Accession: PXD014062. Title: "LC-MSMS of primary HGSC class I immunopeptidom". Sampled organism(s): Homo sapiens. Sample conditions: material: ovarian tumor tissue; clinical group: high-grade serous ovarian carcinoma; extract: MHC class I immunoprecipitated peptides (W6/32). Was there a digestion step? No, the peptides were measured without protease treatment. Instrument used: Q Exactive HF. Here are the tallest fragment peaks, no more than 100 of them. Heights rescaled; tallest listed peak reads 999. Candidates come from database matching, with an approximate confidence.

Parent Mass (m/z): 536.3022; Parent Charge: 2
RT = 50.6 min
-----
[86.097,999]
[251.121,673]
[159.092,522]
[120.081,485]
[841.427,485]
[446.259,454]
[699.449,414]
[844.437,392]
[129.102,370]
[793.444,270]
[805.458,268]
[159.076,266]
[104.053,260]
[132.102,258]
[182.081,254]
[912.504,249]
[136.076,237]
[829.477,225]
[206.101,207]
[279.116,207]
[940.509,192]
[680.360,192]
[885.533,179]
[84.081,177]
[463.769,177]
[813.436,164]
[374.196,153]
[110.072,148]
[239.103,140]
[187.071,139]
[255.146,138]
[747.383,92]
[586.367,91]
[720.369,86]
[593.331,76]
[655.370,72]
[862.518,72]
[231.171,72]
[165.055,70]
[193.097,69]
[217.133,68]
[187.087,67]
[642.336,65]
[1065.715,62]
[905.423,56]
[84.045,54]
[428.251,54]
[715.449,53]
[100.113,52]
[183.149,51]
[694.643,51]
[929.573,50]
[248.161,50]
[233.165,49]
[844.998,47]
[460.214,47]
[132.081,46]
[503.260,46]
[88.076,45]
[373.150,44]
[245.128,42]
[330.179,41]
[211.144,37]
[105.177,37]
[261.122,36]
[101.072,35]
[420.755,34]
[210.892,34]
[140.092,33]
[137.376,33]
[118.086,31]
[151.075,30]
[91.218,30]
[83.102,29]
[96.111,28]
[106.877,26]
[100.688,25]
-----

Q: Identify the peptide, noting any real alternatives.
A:
1. DAWLRAQVI (prob. 99%)

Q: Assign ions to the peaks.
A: 84.045: immonium Q-NH3, 86.097: immonium L/I, 101.072: immonium Q, 132.102: y1, 159.076: a2, 159.092: immonium W, 187.071: b2, 231.171: y2, 373.150: b3, 586.367: y5, 642.336: b5, 699.449: y6, 813.436: a7, 841.427: b7, 885.533: y7